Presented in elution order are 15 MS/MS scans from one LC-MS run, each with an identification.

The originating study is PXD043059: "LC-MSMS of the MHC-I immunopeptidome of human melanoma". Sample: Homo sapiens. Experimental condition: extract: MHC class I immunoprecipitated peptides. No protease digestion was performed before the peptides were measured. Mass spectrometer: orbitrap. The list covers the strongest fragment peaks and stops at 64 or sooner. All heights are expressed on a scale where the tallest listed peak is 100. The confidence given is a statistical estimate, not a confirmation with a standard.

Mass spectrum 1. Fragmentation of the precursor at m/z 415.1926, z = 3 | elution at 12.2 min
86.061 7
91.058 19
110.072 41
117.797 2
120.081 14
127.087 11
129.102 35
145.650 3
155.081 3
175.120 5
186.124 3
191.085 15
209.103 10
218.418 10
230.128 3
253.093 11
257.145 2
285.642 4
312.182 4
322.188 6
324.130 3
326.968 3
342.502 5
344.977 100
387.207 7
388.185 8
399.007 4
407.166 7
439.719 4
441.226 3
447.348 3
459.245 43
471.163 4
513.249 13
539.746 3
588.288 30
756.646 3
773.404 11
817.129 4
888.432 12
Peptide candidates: {"M[+15.9949]AHDGKEHRF": "99%"}
Modifications: oxidation on M1 | Cleavages seen: 7 of 9 | From protein: WD repeat-containing protein 7 (WDR7, Q9Y4E6)
Annotated peaks: imm H 110.072; imm F 120.081; b2-CH4SO 155.081; int GK 186.124; a2 191.085; int AH 209.103; y3^2+ 230.128; int HD 253.093; y4-H2O^2+ 285.642; y2 322.188; int AHD 324.130; y8^3+ 342.502; y6^2+ 387.207; b4-CH4SO 407.166; y3 459.245; b4 471.163; y8^2+ 513.249; b9^2+ 539.746; y4 588.288; y6 773.404; y7 888.432

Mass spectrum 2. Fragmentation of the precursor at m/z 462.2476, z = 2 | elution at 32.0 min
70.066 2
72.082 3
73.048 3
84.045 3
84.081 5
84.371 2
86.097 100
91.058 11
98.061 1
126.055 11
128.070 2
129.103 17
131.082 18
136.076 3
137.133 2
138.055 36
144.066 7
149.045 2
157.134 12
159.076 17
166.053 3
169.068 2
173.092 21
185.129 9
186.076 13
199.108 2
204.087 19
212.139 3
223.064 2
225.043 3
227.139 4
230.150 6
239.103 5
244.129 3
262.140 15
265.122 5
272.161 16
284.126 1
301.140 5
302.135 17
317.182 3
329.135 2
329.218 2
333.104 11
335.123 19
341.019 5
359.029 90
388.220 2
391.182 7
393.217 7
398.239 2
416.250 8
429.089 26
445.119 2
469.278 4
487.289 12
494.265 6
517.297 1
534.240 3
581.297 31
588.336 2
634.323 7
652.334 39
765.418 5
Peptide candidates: {"SAIASTKVM[+15.9949]": "99%"}
Modifications: oxidation on M9 | Cleavages seen: 7 of 8 | From protein: Armadillo repeat-containing protein 1 (ARMC1, Q9NVT9)
Annotated peaks: imm V 72.082; imm K-NH3 84.081; imm L/I 86.097; a2 131.082; b2 159.076; y1 166.053; y2 265.122; b3 272.161; int STK 317.182; y3-CH4SO 329.218; int ASTK 388.220; y3 393.217; int STKV 416.250; y4 494.265; y5-CH4SO 517.297; y5 581.297; y6-CH4SO 588.336; y6-H2O 634.323; y6 652.334; y7 765.418

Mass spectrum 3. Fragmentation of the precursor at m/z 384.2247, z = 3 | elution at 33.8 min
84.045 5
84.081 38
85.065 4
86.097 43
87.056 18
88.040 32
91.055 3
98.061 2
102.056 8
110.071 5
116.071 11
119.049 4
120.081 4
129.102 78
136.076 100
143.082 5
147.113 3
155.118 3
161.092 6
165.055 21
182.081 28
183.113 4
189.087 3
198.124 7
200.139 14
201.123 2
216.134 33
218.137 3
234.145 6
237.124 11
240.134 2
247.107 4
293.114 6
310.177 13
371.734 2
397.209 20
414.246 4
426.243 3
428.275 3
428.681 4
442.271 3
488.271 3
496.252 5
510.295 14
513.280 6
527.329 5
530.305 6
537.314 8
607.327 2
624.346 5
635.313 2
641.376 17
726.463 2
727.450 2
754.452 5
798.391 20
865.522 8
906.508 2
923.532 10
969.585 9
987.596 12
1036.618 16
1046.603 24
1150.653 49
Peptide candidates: {"NLREKISKY": "99%"}
Modifications: none | Cleavages seen: 7 of 8 | From protein: MIT domain-containing protein 1 (MITD1, Q8WV92)
Annotated peaks: imm E-H2O 84.045; imm K-NH3 84.081; imm L/I 86.097; a1 87.056; imm E 102.056; imm Y 136.076; y1 182.081; int IS-H2O 183.113; int SK-H2O 198.124; a2 200.139; int IS 201.123; int SK 216.134; y2 310.177; y3 397.209; int REK 414.246; b4-NH3 496.252; y4 510.295; b4 513.280; int LREK 527.329; b5-NH3 624.346; b5 641.376; a6 726.463; b6 754.452; y7-NH3 906.508; y7 923.532; b8 969.585; y8 1036.618; parent 1150.653

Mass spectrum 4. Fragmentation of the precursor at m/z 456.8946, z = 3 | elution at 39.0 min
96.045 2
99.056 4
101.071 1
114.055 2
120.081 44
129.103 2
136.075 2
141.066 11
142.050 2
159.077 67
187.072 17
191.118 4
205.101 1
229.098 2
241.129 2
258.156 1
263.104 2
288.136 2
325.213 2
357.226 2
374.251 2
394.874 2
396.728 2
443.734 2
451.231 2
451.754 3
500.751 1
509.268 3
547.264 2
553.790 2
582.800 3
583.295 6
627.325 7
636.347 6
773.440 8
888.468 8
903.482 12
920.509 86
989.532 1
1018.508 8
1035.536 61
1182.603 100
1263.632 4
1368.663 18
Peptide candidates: {"DAFDQRGKREF": "99%"}
Modifications: none | Cleavages seen: 7 of 10 | From protein: Intracellular hyaluronan-binding protein 4 (HABP4, Q5JVS0)
Annotated peaks: imm Q 101.071; imm F 120.081; a2 159.077; b2 187.072; int FD 263.104; y9^3+ 394.874; y6^2+ 396.728; y3 451.231; y7-H2O^2+ 451.754; y8-H2O^2+ 509.268; int FDQR 547.264; y9-H2O^2+ 582.800; y9-NH3^2+ 583.295; y10^2+ 627.325; y5 636.347; y7-NH3 903.482; y7 920.509; y8-NH3 1018.508; y8 1035.536; y9 1182.603; parent 1368.663

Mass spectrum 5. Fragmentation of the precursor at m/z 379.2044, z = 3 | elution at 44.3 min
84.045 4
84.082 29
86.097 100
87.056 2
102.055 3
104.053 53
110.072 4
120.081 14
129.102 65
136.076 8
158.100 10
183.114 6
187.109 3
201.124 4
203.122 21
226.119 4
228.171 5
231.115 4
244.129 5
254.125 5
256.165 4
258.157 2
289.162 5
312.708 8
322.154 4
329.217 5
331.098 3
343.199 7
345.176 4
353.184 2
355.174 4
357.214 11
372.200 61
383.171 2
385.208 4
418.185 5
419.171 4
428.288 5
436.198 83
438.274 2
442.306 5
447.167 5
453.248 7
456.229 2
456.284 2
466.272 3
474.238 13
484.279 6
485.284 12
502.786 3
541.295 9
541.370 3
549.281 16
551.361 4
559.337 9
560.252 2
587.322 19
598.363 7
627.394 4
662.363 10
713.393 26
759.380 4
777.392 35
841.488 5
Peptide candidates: {"MVKDLINRM[+15.9949]": "99%"}
Modifications: oxidation on M9 | Cleavages seen: 7 of 8 | From protein: Vigilin (HDLBP, Q00341)
Annotated peaks: imm K-NH3 84.082; imm L/I 86.097; imm N 87.056; y1-CH4SO 102.055; imm M 104.053; a2 203.122; int VK 228.171; b2 231.115; int KD 244.129; y2-CH4SO 258.157; y2 322.154; int VKD 343.199; int KDL 357.214; y3-CH4SO 372.200; y3-H2O 418.185; y3-NH3 419.171; y3 436.198; y7^2+ 453.248; b4-H2O 456.229; int VKDL 456.284; b4 474.238; y4-CH4SO 485.284; y8^2+ 502.786; y4 549.281; b5 587.322; y5-CH4SO 598.363; y5 662.363; y6-CH4SO 713.393; y6-H2O 759.380; y6 777.392; y7-CH4SO 841.488

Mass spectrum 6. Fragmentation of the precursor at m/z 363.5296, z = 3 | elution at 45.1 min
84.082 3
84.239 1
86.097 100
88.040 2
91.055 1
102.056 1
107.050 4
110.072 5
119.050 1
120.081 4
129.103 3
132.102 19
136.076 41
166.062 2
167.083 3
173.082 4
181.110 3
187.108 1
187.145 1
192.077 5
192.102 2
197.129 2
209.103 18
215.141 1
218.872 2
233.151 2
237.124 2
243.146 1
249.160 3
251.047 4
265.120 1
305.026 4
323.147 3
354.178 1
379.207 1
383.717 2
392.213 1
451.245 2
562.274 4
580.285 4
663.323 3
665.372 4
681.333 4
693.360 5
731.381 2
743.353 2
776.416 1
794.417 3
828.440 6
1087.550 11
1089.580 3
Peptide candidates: {"AHNKEIYTI": "99%"}
Modifications: none | Cleavages seen: 7 of 8
Annotated peaks: imm K-NH3 84.082; imm L/I 86.097; imm E 102.056; imm H 110.072; y1 132.102; imm Y 136.076; a2 181.110; b2 209.103; y2-H2O 215.141; y2 233.151; int YT-CO 237.124; int NK 243.146; int YT 265.120; b3 323.147; y6^2+ 383.717; b4 451.245; b5-H2O 562.274; b5 580.285; a6 665.372; b6 693.360

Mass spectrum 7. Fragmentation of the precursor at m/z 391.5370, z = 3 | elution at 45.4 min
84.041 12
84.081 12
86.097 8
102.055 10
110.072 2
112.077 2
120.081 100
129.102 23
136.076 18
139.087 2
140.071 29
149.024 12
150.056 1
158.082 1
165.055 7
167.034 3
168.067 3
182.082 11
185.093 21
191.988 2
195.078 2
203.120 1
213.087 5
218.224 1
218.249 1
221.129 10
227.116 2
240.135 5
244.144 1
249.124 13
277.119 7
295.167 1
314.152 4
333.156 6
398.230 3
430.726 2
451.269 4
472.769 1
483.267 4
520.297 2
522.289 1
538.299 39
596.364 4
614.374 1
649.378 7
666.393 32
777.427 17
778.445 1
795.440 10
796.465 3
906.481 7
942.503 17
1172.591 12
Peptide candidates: {"ETFEKSRLY": "99%"}
Modifications: none | Cleavages seen: 8 of 8 | From protein: CAAX prenyl protease 1 homolog (ZMPSTE24, O75844)
Annotated peaks: imm K-NH3 84.081; imm L/I 86.097; a1 102.055; imm F 120.081; imm Y 136.076; y1 182.082; b2-H2O 213.087; int TF-CO 221.129; int TF 249.124; int FE 277.119; y2 295.167; y3 451.269; y4-H2O 520.297; y8^2+ 522.289; y4 538.299; y5-NH3 649.378; y5 666.393; y6-H2O 777.427; y6 795.440; y7 942.503

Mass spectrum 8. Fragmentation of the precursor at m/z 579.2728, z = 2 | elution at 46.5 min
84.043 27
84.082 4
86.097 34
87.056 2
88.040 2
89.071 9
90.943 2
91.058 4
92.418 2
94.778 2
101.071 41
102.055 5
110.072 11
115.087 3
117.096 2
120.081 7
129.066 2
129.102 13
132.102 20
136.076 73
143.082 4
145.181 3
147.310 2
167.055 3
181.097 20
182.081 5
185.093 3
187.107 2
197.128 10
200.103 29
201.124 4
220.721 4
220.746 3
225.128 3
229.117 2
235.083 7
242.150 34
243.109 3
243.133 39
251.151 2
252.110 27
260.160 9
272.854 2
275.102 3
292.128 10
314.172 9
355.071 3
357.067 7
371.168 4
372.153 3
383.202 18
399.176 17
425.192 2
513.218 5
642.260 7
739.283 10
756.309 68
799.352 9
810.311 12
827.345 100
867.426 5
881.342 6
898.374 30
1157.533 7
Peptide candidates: {"NHFNEGGAAQL": "99%"}
Modifications: none | Cleavages seen: 8 of 10 | From protein: RAD50-interacting protein 1 (RINT1, Q6NUQ1)
Annotated peaks: imm L/I 86.097; a1 87.056; imm Q 101.071; imm E 102.055; imm H 110.072; int AA-CO 115.087; imm F 120.081; int GA 129.066; y1 132.102; int AA 143.082; int AQ 200.103; b2-NH3 235.083; y2-H2O 242.150; y2-NH3 243.133; b2 252.110; y2 260.160; y3-NH3 314.172; b3 399.176; b4 513.218; b5 642.260; b7-NH3 739.283; b7 756.309; a8 799.352; b8-NH3 810.311; b8 827.345; b9-NH3 881.342; b9 898.374; parent 1157.533

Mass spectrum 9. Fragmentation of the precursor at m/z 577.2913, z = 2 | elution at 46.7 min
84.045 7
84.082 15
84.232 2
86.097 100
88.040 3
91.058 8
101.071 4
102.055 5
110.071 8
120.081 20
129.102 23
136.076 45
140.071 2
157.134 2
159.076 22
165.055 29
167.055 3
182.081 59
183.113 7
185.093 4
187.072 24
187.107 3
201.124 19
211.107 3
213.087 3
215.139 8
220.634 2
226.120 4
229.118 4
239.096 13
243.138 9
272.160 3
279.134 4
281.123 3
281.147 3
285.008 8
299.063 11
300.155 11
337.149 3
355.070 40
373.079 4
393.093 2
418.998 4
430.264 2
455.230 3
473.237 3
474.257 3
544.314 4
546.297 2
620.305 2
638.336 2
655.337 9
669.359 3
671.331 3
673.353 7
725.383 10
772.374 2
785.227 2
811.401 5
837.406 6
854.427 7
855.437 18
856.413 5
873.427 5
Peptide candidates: {"DAIENKTTVY": "99%"}
Modifications: none | Cleavages seen: 7 of 9 | From protein: Guanine nucleotide-binding protein-like 3-like protein (GNL3L, Q9NVN8)
Annotated peaks: imm E-H2O 84.045; imm K-NH3 84.082; imm L/I 86.097; a1 88.040; imm E 102.055; imm Y 136.076; a2 159.076; y1 182.081; int TV-H2O 183.113; b2 187.072; int TV 201.124; a3 272.160; y2 281.147; b3 300.155; int KTTV 430.264; int ENKT 473.237; b6 671.331; y6 725.383; b7 772.374; y7-NH3 837.406; y7 854.427; b8-H2O 855.437; b8-NH3 856.413; b8 873.427

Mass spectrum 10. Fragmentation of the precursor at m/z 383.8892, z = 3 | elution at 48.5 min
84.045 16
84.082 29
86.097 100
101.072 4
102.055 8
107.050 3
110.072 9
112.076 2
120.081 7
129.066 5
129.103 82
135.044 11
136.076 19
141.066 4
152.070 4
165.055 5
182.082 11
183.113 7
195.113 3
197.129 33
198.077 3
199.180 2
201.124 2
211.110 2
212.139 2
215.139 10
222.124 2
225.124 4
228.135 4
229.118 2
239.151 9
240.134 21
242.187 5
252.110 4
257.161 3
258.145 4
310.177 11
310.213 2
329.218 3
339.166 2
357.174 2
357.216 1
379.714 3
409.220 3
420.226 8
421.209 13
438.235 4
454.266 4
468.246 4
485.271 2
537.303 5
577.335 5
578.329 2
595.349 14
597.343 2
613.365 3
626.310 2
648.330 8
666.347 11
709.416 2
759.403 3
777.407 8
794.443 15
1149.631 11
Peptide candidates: {"ELIKEVQKY": "99%"}
Modifications: none | Cleavages seen: 7 of 8 | From protein: F-BAR domain only protein 2 (FCHO2, Q0JRZ9)
Annotated peaks: imm E-H2O 84.045; imm K-NH3 84.082; imm L/I 86.097; imm Q 101.072; a1 102.055; imm Y 136.076; y1 182.082; int EV-CO 201.124; y3-NH3^2+ 211.110; a2 215.139; b2-H2O 225.124; int VQ 228.135; int EV 229.118; int KE-H2O 240.134; int IK 242.187; int QK 257.161; int KE 258.145; y2 310.177; int KEV 357.216; y3-H2O 420.226; y3-NH3 421.209; y3 438.235; y7^2+ 454.266; int KEVQ 485.271; y4 537.303; b5-H2O 595.349; y5-H2O 648.330; y5 666.347; y6 794.443

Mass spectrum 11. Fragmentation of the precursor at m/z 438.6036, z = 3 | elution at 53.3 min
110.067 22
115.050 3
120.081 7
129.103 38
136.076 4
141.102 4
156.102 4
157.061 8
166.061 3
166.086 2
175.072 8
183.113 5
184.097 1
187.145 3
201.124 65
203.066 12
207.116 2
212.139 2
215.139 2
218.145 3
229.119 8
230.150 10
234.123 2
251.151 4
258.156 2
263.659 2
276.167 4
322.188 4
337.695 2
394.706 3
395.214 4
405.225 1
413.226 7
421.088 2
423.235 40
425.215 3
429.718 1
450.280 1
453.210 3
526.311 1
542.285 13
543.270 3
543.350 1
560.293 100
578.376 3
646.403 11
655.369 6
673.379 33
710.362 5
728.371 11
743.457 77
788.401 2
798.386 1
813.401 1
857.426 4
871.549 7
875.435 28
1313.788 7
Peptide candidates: {"DIITKPPVRKF": "99%"}
Modifications: none | Cleavages seen: 6 of 10 | From protein: Cytoplasmic dynein 1 light intermediate chain 1 (DYNC1LI1, Q9Y6G9)
Annotated peaks: imm F 120.081; y1 166.086; a2 201.124; b2 229.119; y3 450.280; y9^2+ 543.350; int PPVRK 578.376; y5 646.403; y6 743.457; y7 871.549; parent 1313.788

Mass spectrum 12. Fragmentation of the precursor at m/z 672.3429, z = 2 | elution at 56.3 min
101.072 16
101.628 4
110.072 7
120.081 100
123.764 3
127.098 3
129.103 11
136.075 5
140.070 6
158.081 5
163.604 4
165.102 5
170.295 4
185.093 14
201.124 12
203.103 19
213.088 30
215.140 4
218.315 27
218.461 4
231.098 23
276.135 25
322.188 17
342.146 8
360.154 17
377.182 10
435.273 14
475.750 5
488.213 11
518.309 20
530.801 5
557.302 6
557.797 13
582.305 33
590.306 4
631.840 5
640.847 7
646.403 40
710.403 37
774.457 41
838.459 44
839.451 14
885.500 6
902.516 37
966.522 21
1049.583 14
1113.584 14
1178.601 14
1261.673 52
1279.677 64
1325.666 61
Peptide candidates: {"ETFQQKM[+15.9949]LRF": "99%"}
Modifications: oxidation on M7 | Cleavages seen: 8 of 9 | From protein: Telomeric repeat-binding factor 2 (TERF2, Q15554)
Annotated peaks: imm Q 101.072; imm F 120.081; a2 203.103; b2-H2O 213.088; b2 231.098; int FQ 276.135; y2 322.188; b3-H2O 360.154; int TFQ 377.182; y3 435.273; b4-H2O 488.213; y4-CH4SO 518.309; y8^2+ 557.302; y4 582.305; y5-CH4SO 646.403; y5 710.403; y6 838.459; y7 966.522; y8 1113.584; b9 1178.601

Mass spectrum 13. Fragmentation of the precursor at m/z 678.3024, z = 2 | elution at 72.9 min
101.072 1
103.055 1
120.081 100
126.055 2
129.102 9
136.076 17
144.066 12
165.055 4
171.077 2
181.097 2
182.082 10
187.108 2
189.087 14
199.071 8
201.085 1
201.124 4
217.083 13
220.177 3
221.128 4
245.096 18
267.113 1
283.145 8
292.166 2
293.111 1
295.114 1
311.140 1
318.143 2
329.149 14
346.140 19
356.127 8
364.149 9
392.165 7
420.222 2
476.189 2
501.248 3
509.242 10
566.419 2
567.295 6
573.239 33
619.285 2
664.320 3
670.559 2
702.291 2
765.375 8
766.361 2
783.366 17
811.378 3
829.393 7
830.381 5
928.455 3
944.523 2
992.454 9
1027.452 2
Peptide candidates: {"DTFYKQPM[+15.9949]FY": "99%"}
Modifications: oxidation on M8 | Cleavages seen: 7 of 9 | From protein: Lysosomal acid glucosylceramidase (GBA1, P04062)
Annotated peaks: imm Q 101.072; imm F 120.081; imm Y 136.076; y1 182.082; a2 189.087; b2-H2O 199.071; b2 217.083; int PM[+15.9949] 245.096; int YK 292.166; int M[+15.9949]F 295.114; y2-H2O 311.140; y2 329.149; b3-H2O 346.140; b3 364.149; int PM[+15.9949]F 392.165; int YKQ 420.222; y3 476.189; int KQPM[+15.9949] 501.248; y4-CH4SO 509.242; int FYKQ 567.295; y4 573.239; b6 783.366; y6 829.393; y7-CH4SO 928.455; y7 992.454; b8 1027.452

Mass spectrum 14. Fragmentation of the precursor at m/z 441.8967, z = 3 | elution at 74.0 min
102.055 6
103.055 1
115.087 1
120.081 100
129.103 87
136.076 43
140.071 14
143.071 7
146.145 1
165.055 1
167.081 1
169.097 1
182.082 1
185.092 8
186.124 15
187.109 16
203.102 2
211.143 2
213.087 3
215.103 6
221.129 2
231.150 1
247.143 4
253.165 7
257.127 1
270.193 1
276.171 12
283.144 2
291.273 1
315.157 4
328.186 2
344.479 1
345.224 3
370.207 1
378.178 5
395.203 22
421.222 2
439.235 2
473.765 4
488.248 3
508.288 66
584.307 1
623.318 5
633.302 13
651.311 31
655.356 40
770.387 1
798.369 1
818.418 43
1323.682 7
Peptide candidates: {"ETFKYFLRGY": "99%"}
Modifications: none | Cleavages seen: 6 of 9 | From protein: Dephospho-CoA kinase domain-containing protein (DCAKD, Q8WVC6)
Annotated peaks: a1 102.055; imm F 120.081; imm Y 136.076; y1 182.082; a2 203.102; b2-H2O 213.087; int LR 270.193; int FK 276.171; y5^2+ 328.186; y3-NH3 378.178; y3 395.203; int FKY 439.235; y7^2+ 473.765; b4-H2O 488.248; y4 508.288; b5-H2O 651.311; y5 655.356; y6 818.418; parent 1323.682

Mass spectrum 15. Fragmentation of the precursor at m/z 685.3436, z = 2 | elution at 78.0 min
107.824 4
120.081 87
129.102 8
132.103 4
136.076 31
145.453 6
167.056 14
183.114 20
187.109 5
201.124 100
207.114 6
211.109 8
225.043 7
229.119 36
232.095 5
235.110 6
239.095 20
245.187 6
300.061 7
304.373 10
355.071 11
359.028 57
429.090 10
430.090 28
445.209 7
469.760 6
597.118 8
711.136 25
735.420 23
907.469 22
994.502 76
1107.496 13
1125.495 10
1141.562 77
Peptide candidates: {"EVFSGDGRNYLL": "99%"}
Modifications: none | Cleavages seen: 6 of 11 | From protein: WD repeat and FYVE domain-containing protein 3 (WDFY3, Q8IZQ1)
Annotated peaks: imm F 120.081; y1 132.103; imm Y 136.076; a2 201.124; int FS-CO 207.114; b2-H2O 211.109; b2 229.119; int FS 235.110; y2 245.187; b4-H2O 445.209; y6 735.420; y8 907.469; y9 994.502; b10-H2O 1107.496; b10 1125.495; y10 1141.562